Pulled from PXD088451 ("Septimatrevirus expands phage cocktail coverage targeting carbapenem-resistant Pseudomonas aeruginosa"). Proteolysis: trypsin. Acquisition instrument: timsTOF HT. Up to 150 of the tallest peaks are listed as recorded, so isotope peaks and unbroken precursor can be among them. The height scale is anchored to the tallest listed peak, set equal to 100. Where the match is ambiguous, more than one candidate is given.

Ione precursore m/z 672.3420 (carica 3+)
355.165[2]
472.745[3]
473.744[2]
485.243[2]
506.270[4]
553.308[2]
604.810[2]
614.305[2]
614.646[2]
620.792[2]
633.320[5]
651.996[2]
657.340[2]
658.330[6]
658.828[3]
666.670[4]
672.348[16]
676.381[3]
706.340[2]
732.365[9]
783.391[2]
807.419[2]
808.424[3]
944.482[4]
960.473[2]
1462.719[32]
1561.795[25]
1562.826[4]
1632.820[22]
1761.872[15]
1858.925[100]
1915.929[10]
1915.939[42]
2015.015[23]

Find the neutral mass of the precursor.
Mass (neutral) 2014.004 Da, computed as (m/z − 1.00728) × 3.

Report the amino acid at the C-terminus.
Arginine, written R.

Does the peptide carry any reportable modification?
No modifications to list.

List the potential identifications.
{"VGPEAVFELEHMGLPFSR": 0.99}

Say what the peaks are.
506.270 → y4
676.381 → y6
807.419 → y7
944.482 → y8
472.745 → y8(2+)
658.330 → y11(2+)
1462.719 → y12
1561.795 → y13
1632.820 → y14
1761.872 → y15
1858.925 → y16
1915.939 → y17
553.308 → b6
604.810 → b11(2+)
666.670 → parent-NH3(3+)
672.348 → parent(3+)
2015.015 → parent
355.165 → GPEA internal
658.828 → y11(2+) M+1

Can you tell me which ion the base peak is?
The identity of the m/z 1858.925 peak is y16: the last 16 residues (PEAVFELEHMGLPFSR), charge 1+.

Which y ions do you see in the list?
y4, y6, y7, y8, y11, y12, y13, y14, y15, y16 and y17.